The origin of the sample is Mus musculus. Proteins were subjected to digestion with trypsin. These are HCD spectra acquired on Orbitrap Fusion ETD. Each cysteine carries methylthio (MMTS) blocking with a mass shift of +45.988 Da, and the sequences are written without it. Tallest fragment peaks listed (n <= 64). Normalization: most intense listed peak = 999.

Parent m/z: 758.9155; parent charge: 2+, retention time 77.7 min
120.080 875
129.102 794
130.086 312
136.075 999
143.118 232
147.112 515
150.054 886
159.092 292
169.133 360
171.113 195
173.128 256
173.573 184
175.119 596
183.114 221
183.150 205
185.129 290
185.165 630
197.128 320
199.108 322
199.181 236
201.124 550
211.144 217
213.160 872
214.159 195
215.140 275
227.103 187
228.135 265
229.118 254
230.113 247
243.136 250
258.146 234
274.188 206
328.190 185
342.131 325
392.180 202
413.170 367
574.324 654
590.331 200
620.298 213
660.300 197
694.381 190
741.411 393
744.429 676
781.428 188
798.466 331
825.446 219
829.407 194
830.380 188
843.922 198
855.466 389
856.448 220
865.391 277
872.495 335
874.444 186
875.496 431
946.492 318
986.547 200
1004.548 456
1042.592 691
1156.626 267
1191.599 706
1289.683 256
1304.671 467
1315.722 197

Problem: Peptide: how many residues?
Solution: It contains 15 residues.

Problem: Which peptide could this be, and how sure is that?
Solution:
1. VLLCGLQGLGAEVAK - firm, 99%

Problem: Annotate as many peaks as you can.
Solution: y1-H2O = 129.102, y1-NH3 = 130.086, y1 = 147.112, a2 = 185.165, y2-NH3 = 201.124, b2 = 213.160, internal GLG = 228.135, y6 = 574.324, y8 = 744.429, y9-NH3 = 855.466, y9 = 872.495, y11 = 1042.592, y12 = 1191.599, y13 = 1304.671

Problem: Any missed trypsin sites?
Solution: There are none.

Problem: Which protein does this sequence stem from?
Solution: Ubiquitin-like modifier-activating enzyme 7 (Uba7, Q9DBK7), residues 26 to 40; number of other genes with the same peptide: 1.

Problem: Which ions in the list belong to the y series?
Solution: y1, y6, y8, y9, y11, y12 and y13.

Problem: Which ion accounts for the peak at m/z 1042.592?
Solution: m/z 1042.592 represents y11, namely the last 11 residues (GLQGLGAEVAK), charge 1+.